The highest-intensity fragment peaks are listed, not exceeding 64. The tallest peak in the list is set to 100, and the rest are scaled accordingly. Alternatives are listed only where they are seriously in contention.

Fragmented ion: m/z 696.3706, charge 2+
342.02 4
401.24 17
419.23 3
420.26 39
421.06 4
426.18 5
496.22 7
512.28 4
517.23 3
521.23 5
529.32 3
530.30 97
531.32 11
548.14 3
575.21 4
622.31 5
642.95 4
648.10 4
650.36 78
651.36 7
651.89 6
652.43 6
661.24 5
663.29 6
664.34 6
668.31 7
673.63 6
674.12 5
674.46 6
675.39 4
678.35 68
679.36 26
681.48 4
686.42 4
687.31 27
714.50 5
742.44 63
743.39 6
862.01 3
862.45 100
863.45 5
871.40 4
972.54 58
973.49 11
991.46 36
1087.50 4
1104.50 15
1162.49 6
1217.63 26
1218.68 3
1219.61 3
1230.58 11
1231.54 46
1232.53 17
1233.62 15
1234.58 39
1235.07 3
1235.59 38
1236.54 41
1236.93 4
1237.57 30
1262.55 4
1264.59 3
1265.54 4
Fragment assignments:
m/z 401.24: y(3)
m/z 530.30: y(4)
m/z 742.44: y(6)
m/z 871.40: y(7)
m/z 972.54: y(8)
m/z 420.26: b(1)
m/z 521.23: b(2)
m/z 650.36: b(3)
m/z 862.45: b(5)
m/z 991.46: b(6)
m/z 1104.50: b(7)
m/z 1217.63: b(8)
m/z 512.28: y(4)-H2O
m/z 622.31: a(3)
m/z 687.31: precursor-H2O²⁺
m/z 531.32: y(4)+i
m/z 651.36: b(3)+i
m/z 743.39: y(6)+i
m/z 863.45: b(5)+i
m/z 1218.68: b(8)+i
Top hit: [TMTpro]-DTEPDELLR (99%)
Modifications: a TMTpro tag on the N-terminus
Explained intensity: 55%
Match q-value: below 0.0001
Stretches of unproven order: P4-D5

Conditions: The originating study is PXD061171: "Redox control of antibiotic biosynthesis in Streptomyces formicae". The analysed material came from Streptomyces formicae. Sample conditions: material: whole-cell biomass; medium: SFM agar; time: 5 days growth. Proteolysis was carried out with trypsin. The measurements used Orbitrap Eclipse as the mass spectrometer and CID for fragmentation. Fragment tolerance: 0.5 m/z.